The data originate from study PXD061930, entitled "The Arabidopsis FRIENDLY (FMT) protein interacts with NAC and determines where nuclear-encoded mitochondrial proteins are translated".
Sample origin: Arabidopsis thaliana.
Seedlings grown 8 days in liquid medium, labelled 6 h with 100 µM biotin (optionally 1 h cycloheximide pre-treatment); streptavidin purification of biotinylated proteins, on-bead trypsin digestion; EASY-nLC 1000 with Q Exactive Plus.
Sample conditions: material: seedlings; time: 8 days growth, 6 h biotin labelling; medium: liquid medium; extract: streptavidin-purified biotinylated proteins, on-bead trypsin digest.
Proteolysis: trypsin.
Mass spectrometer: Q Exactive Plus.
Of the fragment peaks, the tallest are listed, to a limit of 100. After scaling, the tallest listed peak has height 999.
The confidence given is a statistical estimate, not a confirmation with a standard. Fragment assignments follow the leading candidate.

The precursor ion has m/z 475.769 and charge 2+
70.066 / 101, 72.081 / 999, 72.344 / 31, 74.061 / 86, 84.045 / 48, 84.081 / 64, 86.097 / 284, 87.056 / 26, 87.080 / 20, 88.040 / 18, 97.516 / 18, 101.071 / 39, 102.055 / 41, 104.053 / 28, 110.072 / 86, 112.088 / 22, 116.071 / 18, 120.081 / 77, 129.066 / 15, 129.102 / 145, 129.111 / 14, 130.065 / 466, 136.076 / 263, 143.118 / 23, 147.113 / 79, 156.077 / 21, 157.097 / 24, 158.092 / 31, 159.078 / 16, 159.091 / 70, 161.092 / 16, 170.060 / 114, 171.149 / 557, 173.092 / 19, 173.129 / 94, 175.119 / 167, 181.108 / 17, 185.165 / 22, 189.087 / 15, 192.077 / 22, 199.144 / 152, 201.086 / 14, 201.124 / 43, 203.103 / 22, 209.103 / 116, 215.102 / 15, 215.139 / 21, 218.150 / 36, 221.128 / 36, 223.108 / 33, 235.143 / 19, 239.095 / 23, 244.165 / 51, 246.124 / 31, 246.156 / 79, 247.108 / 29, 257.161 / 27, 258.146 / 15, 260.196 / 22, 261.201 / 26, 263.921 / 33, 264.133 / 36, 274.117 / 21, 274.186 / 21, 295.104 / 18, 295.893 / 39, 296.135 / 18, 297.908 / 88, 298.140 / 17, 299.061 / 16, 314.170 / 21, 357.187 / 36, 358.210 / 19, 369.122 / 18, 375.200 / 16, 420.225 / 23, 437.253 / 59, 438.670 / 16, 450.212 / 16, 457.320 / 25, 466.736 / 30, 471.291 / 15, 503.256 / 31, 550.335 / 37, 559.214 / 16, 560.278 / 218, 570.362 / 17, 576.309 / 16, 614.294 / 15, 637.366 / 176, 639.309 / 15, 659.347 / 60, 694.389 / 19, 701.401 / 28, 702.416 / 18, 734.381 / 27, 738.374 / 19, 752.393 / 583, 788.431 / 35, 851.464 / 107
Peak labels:
175.119,y1
274.186,y2
437.253,y3
550.335,y4
637.366,y5
752.393,y6
851.464,y7
199.144,b2
314.170,b3
158.092,y1-NH3
257.161,y2-NH3
420.225,y3-NH3
734.381,y6-H2O
659.347,b6-H2O
171.149,a2
173.129,internal SL-CO
201.124,internal SL
215.102,internal VD
72.081,immonium V
86.097,immonium L/I
88.040,immonium D
112.088,immonium R-NH3
136.076,immonium Y
Sequence: VVDSLYVR
Estimated confidence: 0.99
Runners-up: none
Modifications: none | Theoretical neutral mass: 949.5233 Da | Intensity explained: 54% | Bond coverage: 7 of 7 | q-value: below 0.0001 | Observed mass: 949.523 Da | Order not fixed by the main ion series: none